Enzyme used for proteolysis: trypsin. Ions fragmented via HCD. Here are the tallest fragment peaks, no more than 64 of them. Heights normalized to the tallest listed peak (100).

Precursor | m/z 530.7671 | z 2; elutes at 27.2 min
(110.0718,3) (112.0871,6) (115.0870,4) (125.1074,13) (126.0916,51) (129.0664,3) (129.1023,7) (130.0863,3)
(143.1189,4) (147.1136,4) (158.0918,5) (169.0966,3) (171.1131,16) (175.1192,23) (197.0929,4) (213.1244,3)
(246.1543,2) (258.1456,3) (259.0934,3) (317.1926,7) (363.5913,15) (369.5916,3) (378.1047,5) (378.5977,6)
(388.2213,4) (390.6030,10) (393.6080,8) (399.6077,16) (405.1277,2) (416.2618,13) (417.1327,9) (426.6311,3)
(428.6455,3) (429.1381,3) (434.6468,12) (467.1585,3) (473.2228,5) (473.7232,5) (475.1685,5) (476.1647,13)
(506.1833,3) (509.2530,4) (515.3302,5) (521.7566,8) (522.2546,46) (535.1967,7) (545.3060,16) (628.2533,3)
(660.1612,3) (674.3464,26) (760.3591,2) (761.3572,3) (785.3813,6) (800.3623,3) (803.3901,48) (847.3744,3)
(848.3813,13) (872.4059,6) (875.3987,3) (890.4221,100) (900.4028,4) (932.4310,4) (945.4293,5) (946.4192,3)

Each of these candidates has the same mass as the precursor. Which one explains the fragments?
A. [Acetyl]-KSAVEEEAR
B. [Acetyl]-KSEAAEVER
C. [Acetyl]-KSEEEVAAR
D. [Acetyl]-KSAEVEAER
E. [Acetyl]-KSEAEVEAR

[Acetyl]-KSEEEVAAR, choice C. b and y ions matched in the spectrum: 6 for A, 6 for B, 10 for C, 5 for D and 7 for E.

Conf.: very strong
Explained peaks:
| m/z | ion |
|---|---|
| 890.4221 | y8 |
| 803.3901 | y7 |
| 522.2546 | precursor-NH3++ |
| 674.3464 | y6 |
| 175.1192 | y1 |
| 171.1131 | b1 |
| 545.3060 | y5 |
| 416.2618 | y4 |
| 521.7566 | precursor-H2O++ |
| 317.1926 | y3 |
| 785.3813 | y7-H2O |
| 112.0871 | imm R-NH3 |
| 872.4059 | y8-H2O |
| 158.0918 | y1-NH3 |
| 475.1685 | SEEE internal |
| 143.1189 | a1 |
| 259.0934 | EE internal |
| 258.1456 | b2 |
| 246.1543 | y2 |